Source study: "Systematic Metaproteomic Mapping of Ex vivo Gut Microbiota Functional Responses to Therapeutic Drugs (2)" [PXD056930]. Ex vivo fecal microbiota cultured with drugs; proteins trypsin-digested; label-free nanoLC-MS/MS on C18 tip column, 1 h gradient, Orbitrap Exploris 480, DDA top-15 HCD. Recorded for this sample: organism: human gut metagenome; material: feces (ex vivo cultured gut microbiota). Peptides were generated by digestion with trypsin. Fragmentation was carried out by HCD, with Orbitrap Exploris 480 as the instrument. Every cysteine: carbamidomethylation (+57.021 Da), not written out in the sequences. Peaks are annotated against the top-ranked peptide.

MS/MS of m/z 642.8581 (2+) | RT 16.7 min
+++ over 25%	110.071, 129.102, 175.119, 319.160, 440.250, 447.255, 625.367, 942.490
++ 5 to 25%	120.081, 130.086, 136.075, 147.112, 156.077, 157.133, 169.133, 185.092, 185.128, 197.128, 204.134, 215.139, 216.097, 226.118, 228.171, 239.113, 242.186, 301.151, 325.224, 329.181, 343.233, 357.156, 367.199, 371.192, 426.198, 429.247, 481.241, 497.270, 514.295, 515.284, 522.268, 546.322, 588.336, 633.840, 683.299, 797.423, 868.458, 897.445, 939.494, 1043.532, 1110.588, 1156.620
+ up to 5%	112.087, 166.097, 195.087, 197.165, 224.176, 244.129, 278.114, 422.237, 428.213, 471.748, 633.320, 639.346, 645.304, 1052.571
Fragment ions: {"147.112": "y_1 +K", "588.336": "y_5", "942.490": "y_8 +PEQ", "471.748": "y_8(2+)", "1043.532": "y_9 +T", "522.268": "y_9(2+)", "1156.620": "y_10 +L", "242.186": "b_2 +KL", "343.233": "b_3 +T", "129.102": "y_1-18", "130.086": "y_1-17", "224.176": "b_2-18", "325.224": "b_3-18"}
Top hit: KLTPEQAEQIK
Est. probability: 0.99
Alternatives: none
Mods: none; Molecular formula: C56H97N15O19; Calculated mass: 1283.7085 Da; Neutral mass: 1283.702 Da; Order not shown by the fragments: P4-Q6, A7-I10